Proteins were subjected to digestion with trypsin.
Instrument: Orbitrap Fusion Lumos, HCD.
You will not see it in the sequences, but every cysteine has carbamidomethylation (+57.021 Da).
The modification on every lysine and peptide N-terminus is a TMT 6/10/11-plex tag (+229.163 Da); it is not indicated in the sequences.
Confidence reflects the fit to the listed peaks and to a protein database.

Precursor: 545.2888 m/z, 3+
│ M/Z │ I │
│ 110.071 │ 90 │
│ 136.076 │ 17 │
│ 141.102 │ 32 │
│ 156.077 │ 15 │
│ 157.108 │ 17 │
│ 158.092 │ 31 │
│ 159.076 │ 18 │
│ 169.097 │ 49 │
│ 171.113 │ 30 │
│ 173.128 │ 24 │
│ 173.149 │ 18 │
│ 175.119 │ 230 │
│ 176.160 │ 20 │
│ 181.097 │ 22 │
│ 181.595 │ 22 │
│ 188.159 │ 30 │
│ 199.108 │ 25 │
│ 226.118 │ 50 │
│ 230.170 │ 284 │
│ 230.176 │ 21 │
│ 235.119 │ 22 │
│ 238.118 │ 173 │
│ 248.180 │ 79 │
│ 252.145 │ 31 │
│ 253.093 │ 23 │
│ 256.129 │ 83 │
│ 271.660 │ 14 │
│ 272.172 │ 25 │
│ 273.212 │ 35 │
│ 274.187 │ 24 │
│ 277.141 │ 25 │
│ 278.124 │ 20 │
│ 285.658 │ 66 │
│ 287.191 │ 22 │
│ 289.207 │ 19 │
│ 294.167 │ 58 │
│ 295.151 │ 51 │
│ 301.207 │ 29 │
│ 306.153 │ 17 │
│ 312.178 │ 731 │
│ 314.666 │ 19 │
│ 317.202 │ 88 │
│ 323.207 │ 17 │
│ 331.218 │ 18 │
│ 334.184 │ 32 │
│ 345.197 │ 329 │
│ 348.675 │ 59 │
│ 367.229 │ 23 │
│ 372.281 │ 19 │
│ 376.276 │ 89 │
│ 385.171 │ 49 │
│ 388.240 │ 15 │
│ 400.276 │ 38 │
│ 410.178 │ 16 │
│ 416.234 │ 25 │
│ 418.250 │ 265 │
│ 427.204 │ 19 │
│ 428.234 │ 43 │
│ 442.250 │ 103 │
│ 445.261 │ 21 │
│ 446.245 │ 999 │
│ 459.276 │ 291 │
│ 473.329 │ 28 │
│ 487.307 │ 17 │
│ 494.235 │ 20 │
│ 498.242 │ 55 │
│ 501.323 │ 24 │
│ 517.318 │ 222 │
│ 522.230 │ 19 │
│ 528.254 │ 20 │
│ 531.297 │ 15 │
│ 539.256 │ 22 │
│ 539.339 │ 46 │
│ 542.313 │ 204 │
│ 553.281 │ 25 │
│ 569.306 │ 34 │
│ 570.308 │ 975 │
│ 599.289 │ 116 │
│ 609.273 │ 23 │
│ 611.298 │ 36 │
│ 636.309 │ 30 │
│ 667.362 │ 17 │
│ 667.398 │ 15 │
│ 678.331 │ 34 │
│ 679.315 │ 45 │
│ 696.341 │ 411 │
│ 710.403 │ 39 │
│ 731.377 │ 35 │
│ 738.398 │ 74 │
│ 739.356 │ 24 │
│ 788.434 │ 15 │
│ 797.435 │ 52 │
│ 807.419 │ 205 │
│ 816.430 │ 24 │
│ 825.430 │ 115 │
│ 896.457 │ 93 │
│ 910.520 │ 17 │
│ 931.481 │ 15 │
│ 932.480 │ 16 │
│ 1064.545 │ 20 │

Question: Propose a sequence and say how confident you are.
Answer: DPQPASLPTADHR (0.99)

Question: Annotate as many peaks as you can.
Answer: 110.071: imm(H), 141.102: int. PA-CO, 157.108: y1-H2O, 158.092: y1-NH3, 159.076: int. AS, 169.097: int. PA, 171.113: int. PT-CO, 175.119: y1, 181.097: int. PT-H2O, 199.108: int. PT, 226.118: int. PQ, 230.170: cleaved tag, 238.118: int. PAS-H2O, 253.093: int. DH, 256.129: int. PAS, 294.167: y2-H2O, 295.151: y2-NH3, 312.178: y2, 317.202: a1, 345.197: b1, 348.675: y6++, 385.171: int. PTAD, 410.178: y3-NH3, 427.204: y3, 442.250: b2, 498.242: y4, 522.230: int. PTADH, 542.313: a3, 553.281: b3-NH3, 570.308: b3, 599.289: y5, 667.362: b4, 678.331: y6-H2O, 679.315: y6-NH3, 696.341: y6, 710.403: a5, 738.398: b5, 797.435: a6, 807.419: b6-H2O, 825.430: b6, 896.457: y8, 1064.545: y10